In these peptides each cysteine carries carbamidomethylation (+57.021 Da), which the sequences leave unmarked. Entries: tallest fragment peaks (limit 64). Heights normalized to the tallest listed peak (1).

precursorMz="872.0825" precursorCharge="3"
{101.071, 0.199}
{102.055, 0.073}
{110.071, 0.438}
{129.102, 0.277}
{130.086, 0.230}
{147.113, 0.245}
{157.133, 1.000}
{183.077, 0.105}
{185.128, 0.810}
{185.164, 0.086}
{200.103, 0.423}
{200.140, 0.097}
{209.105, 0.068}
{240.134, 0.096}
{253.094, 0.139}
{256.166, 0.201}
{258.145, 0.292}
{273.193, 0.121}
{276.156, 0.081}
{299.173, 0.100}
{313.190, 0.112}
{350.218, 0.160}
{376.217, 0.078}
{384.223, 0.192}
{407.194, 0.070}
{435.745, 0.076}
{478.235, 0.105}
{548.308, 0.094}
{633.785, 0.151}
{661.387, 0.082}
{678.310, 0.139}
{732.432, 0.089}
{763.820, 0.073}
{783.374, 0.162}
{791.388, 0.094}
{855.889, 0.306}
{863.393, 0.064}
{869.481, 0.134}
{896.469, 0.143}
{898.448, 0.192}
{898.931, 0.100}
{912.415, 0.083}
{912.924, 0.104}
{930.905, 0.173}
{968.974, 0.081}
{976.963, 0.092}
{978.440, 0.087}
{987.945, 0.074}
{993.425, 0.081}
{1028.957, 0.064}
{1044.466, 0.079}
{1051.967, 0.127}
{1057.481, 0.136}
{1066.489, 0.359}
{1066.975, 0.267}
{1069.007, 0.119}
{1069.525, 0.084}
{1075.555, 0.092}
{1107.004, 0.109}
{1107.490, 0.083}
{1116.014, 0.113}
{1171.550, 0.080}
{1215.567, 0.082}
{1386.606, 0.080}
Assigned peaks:
| m/z | ion |
|---|---|
| 147.11 | y1 |
| 276.16 | y2 |
| 407.19 | y3 |
| 478.24 | y4 |
| 678.31 | y6 |
| 791.39 | y7 |
| 1075.56 | y10 |
| 930.91 | y18^2 |
| 1066.49 | y21^2 |
| 1116.01 | y22^2 |
| 1215.57 | y24^2 |
| 185.13 | b2 |
| 256.17 | b3 |
| 384.22 | b4 |
| 129.10 | y1-H2O |
| 130.09 | y1-NH3 |
| 258.15 | y2-H2O |
| 978.44 | y19-H2O^2 |
| 1028.96 | y20-H2O^2 |
| 1057.48 | y21-H2O^2 |
| 1107.00 | y22-H2O^2 |
| 1107.49 | y22-NH3^2 |
| 1171.55 | y23-NH3^2 |
| 157.13 | a2 |
| 200.10 | AQ internal |
| 299.17 | AQV internal |
| 313.19 | IAQ internal |
| 101.07 | imm. Q |
| 102.06 | imm. E |
Best match: AIAQVGTISANSDSSVGNIIAEAMEK, carrying a calcium ion in place of two protons (+37.947 Da) at an undetermined site (0.40)
Neutral mass: 2613.226 Da

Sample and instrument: Species listed for the study: Vibrio anguillarum and Elsinorevirus NO16. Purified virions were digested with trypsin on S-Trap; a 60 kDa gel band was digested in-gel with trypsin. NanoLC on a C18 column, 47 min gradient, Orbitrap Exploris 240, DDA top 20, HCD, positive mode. Sample details: material: SDS-PAGE gel band (60 kDa) of purified phage preparation; extract: in-gel trypsin digestion. Proteins were proteolysed with trypsin. Instrument: Orbitrap Exploris 240 (fragmentation by HCD).